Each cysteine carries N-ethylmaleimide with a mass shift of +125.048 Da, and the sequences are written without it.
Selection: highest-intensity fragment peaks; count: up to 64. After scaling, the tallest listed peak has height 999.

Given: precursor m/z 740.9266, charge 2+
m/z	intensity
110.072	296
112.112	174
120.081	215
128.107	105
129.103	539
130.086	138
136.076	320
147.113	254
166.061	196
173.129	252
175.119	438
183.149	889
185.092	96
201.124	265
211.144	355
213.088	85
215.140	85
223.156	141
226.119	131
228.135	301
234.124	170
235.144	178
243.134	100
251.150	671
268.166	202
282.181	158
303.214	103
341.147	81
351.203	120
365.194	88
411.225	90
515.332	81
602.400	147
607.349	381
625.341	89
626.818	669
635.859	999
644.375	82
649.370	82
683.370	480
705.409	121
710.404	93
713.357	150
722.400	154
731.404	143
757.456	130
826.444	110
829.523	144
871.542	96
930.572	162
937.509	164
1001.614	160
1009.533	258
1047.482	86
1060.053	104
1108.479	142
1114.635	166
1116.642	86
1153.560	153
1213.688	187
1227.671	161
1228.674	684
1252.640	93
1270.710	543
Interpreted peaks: 635.859 -> y12++ | 183.149 -> a2 | 1270.710 -> y12 | 175.119 -> y1 | 607.349 -> y11++ | 211.144 -> b2 | 268.166 -> b3 | 1213.688 -> y11 | 930.572 -> y8 | 1001.614 -> y9 | 602.400 -> y5 | 829.523 -> y7 | 303.214 -> y2 | 1116.642 -> y10 | 341.147 -> internal GPDA
Leading candidate: [Delta:H(2)C(2)]-ALGPDATNLSLVKR 40%
Precursor neutral mass: 1479.839 Da

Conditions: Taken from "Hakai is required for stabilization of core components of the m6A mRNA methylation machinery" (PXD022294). The sample was sourced from Drosophila melanogaster. Experimental condition: strain: S2R+; material: cells; genotype: control knockdown (lacZ dsRNA). Cleaved with trypsin. The measurements used Q Exactive Plus as the mass spectrometer and HCD for fragmentation.